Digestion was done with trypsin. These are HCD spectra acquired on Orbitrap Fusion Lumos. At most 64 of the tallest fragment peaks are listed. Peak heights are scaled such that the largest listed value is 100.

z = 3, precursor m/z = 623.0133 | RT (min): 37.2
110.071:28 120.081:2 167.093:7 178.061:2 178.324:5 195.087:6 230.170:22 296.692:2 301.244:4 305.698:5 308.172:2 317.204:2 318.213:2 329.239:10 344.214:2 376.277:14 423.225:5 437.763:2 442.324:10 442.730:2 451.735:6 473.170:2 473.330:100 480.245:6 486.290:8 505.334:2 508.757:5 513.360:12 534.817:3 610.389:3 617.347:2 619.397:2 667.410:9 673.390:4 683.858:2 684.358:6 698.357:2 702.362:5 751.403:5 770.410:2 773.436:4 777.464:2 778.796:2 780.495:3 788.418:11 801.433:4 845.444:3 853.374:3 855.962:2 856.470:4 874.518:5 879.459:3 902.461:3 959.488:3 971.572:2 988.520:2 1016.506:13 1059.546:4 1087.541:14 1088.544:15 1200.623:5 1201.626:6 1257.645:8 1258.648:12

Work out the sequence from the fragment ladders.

Precursor neutral mass is 1866.018 Da (m/z 623.0133, charge state 3+).

Stepping through the y ions from the C-terminus, beginning from water plus a proton (19.018):
y1 376.277: +357.259 = K(+229.16)
y2 473.330: +97.053 = P
y3 610.389: +137.059 = H
y4 667.410: +57.021 = G
y5 780.495: +113.085 = L/I
From the final y ion to the full peptide (MH+): 1086.53 = residues left unassigned

For the b series, read from the N-terminus and start from a proton (1.007):
b1 329.239: +328.232 = V with the terminal +229.16
b2 442.324: +113.085 = L/I
b3 513.360: +71.036 = A
b4 673.390: +160.030 = C(+57.02)
b5 788.418: +115.028 = D
b6 845.444: +57.026 = G
b7 902.461: +57.017 = G
b8 959.488: +57.027 = G
b9 1016.506: +57.018 = G
b10 1087.541: +71.035 = A
b11 1200.623: +113.082 = L/I
b12 1257.645: +57.022 = G
The whole peptide (MH+ - H2O) lies 591.37 above the last b ion, matching residues left unassigned

Match: [TMT6plex]-VIAC[Carbamidomethyl]DGGGGALGHPK[TMT6plex], calculated mass 1866.019 Da. Telling L from I takes more than these masses.

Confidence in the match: 99%
Peak annotations: 376.277 (y1+), 473.330 (y2+), 610.389 (y3+), 305.698 (y3++), 667.410 (y4+), 780.495 (y5+), 329.239 (b1+), 442.324 (b2+), 513.360 (b3+), 673.390 (b4+), 788.418 (b5+), 845.444 (b6+), 902.461 (b7+), 959.488 (b8+), 1016.506 (b9+), 1087.541 (b10+), 1200.623 (b11+), 1257.645 (b12+), 770.410 (b5-H2O+), 301.244 (a1+), 1059.546 (a10+), 167.093 (internal-GH-CO), 195.087 (internal-GH), 308.172 (internal-LGH), 110.071 (immonium H), 230.170 (intact tag), 1088.544 (b10+ iso1), 1201.626 (b11+ iso1), 1258.648 (b12+ iso1)